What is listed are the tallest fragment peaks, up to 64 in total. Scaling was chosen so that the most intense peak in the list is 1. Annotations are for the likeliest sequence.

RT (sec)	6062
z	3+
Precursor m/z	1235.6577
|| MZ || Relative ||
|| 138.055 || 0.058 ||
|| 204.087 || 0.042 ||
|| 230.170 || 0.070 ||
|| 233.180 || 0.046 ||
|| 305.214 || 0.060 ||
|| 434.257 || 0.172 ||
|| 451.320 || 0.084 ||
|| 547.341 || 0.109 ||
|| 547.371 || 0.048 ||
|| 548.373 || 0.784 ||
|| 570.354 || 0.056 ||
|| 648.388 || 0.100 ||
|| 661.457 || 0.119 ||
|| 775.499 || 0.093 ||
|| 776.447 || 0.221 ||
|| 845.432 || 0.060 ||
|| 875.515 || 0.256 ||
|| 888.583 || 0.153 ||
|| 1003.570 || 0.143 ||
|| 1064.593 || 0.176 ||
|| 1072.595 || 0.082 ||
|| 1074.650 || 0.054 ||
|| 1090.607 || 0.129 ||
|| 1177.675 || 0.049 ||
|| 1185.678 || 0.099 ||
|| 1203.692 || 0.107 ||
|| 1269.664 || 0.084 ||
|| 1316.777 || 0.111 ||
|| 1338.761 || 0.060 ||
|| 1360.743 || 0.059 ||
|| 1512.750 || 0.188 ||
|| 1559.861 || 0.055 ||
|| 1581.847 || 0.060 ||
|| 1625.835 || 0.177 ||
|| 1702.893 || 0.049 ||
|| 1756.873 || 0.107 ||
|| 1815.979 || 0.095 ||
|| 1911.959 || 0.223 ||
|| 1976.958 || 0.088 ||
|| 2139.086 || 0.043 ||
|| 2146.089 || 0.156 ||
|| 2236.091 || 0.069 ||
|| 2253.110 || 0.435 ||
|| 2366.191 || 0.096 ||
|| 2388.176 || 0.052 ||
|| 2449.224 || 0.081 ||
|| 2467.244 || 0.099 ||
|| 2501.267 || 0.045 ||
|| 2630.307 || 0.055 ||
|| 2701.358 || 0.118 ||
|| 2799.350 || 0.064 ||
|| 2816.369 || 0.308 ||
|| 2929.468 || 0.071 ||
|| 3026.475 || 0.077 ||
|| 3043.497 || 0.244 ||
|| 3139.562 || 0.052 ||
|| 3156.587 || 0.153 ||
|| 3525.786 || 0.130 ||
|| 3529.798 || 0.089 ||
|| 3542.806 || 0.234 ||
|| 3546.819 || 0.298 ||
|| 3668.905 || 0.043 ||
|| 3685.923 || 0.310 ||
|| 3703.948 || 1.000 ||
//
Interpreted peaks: no ion series assigned
Call: no peptide assigned

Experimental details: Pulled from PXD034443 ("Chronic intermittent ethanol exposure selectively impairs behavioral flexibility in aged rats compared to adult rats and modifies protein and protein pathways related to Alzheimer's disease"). Origin (species): Rattus norvegicus. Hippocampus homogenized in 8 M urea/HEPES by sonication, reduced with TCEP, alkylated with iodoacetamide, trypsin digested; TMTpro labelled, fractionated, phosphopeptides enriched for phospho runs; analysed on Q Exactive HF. Conditions of this sample: material: hippocampus; time: aged (70 weeks old at start); tmt mix: ethanol gavage and water gavage rats; fraction: 22. Digestion: trypsin. The peptides were measured on Q Exactive HF.